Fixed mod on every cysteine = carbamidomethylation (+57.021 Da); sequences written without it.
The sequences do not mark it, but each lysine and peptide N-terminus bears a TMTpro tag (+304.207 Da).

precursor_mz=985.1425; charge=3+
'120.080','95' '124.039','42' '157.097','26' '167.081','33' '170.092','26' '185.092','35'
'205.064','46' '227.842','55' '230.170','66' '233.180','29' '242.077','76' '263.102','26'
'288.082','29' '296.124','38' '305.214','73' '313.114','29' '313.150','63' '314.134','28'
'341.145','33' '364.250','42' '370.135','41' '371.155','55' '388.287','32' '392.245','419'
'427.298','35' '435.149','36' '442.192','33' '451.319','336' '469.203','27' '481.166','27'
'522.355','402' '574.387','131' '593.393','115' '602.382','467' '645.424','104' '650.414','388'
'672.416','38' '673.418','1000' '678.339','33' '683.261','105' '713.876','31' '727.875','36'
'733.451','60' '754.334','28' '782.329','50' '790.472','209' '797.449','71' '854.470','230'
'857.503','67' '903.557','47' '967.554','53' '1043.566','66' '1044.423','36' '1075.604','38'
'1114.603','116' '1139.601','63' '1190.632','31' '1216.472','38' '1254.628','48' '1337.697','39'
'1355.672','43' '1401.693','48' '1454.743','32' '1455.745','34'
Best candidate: SPLAPSEGAGS[Phospho]DVFDGDLGM[Oxidation]GAAK
Confidence in the match: high
Modifications: phosphorylation on S11 and oxidation on M20
Molecular formula: C111[13C]14H200N27[15N]4O46PS
Calculated monoisotopic mass: 2952.4073 Da
Precursor mass error: -0.6 ppm
Intensity explained: 84%
Bond coverage: 16 of 23
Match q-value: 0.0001
Stretches of unproven order: P2-L3, P5-S6, E7-G8, G10-V13, G16-D17
Peak identities: 673.418 b4, 602.382 b3, 392.245 b1, 522.355 y2, 650.414 y4, 451.319 y1, 854.470 y6, 790.472 y6-CH4SO, 574.387 a3, 1114.603 b9, 593.393 y3, 645.424 a4, 120.080 immonium F, 305.214 tag ion, 797.449 y5, 857.503 b6, 1043.566 b8, 1139.601 y9, 733.451 y5-CH4SO, 371.155 int PSEG, 967.554 y7, 1401.693 y11, 1254.628 y10, 903.557 y7-CH4SO, 205.064 int GM[Oxidation], 1355.672 b12-H3PO4, 364.250 a1, 1337.697 y11-CH4SO, 1075.604 y9-CH4SO, 296.124 int PSE-H2O, 435.149 int FDGD, 185.092 int PS, 1455.745 b13-H3PO4 isotope, 167.081 int PS-H2O, 442.192 int PSEGA, 1454.743 b13-H3PO4, 1190.632 y10-CH4SO, 288.082 int DGD, 314.134 int PSE, 263.102 int FD, 157.097 int PS-CO

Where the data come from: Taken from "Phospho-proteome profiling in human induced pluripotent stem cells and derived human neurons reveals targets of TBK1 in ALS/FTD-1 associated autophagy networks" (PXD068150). organism=Homo sapiens. Sample conditions: method: TMTpro 18-plex, Orbitrap HCD MS2. The peptides come from proteins digested with trypsin. Fragmentation: HCD.